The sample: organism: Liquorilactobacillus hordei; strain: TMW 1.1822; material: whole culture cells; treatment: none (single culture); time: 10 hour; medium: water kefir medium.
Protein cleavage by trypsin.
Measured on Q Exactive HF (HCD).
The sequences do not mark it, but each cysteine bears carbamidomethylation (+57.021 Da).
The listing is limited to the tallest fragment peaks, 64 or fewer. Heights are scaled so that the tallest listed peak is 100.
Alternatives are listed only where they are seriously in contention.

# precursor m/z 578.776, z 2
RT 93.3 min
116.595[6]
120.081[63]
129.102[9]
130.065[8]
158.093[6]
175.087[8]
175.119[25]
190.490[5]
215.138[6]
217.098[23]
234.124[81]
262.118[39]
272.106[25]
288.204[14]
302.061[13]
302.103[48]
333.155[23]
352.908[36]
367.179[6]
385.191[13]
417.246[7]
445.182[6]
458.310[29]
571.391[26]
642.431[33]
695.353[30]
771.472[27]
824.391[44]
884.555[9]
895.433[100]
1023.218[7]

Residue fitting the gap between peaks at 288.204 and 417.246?
A residue mass of 129.043, that of glutamate (E), matches the observed gap of 129.042.

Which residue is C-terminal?
R = arginine.

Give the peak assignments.
y1 = 175.119, y2 = 288.204, y3 = 417.246, y5 = 695.353, y6 = 824.391, y7 = 895.433, b2 = 262.118, b3 = 333.155, y1-NH3 = 158.093, a2 = 234.124, imm. F = 120.081

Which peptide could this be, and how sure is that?
NFAEFMEIR (99%)

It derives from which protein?
Isoleucine--tRNA ligase (ileS, A0A3Q8CCH4, Liquorilactobacillus hordei), residues 800 to 808.